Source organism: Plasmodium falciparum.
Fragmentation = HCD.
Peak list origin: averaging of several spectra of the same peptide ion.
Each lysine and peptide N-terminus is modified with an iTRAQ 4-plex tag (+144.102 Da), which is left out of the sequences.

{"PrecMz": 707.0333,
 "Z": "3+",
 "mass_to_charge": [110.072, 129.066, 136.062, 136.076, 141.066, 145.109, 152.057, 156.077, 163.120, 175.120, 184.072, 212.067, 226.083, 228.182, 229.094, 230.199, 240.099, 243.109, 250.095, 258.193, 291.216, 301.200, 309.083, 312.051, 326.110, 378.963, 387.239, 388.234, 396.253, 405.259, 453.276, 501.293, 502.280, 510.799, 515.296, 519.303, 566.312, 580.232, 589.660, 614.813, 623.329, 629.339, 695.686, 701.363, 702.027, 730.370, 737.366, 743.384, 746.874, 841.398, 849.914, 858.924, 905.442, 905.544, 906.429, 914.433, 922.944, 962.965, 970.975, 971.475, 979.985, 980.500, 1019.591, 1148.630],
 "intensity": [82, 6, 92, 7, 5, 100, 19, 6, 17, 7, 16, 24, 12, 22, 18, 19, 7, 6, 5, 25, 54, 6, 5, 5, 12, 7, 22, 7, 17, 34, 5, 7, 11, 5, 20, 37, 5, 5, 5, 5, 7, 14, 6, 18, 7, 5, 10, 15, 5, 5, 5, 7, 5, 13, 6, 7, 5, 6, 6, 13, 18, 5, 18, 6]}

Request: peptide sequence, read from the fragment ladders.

The precursor has m/z 707.0333 and charge 3+, which gives a neutral mass of 2118.078 Da.

Starting from water plus a proton (19.018), the y series reads from the C-terminus:
y1 291.216: +272.198 = K(+144.10)
y2 405.259: +114.043 = N
y3 519.303: +114.044 = N
y5 905.544: +386.241 = a gap that may be K(+144.10) + N (this step gives no order)
y6 1019.591: +114.047 = N
y7 1148.630: +129.039 = E
Delta mass, final y ion to intact peptide (MH+): 970.46 = residues not identified by this step

b ladder from the N-terminus, baseline proton = 1.007:
b1 258.193: +257.186 = L/I with the terminal +144.10
b2 387.239: +129.046 = E
b3 515.296: +128.057 = Q
b4 629.339: +114.043 = N
b5 743.384: +114.045 = N
b7 971.475: +228.091 = a gap that may be M + P, or N + N (this step gives no order)

What the steps support is LEQNN[gap 228.091]EN[gap 386.241]NNK; they leave the rest open. Leu and Ile weigh the same, so both are written L.

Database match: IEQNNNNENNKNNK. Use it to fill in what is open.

The gap of 228.091 is NN, calculated 228.086.
The gap of 386.241 is NK(+144.10), calculated 386.240.
Its calculated mass is 2118.078 Da, and the precursor gives 2118.078.

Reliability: 0.99
Identified fragments: 145.109 tag ion | 230.199 a1 | 258.193 b1 | 291.216 y1 | 387.239 b2 | 388.234 y2-NH3 | 396.253 y4 2+ | 405.259 y2 | 453.276 y5 2+ | 501.293 y3-H2O | 502.280 y3-NH3 | 515.296 b3 | 519.303 y3 | 623.329 y8-NH3 2+ | 629.339 b4 | 701.363 parent-NH3 3+ | 737.366 y10-NH3 2+ | 743.384 b5 | 905.544 y5 | 906.429 b13-NH3 2+ | 922.944 y13-NH3 2+ | 971.475 b7 | 1019.591 y6 | 1148.630 y7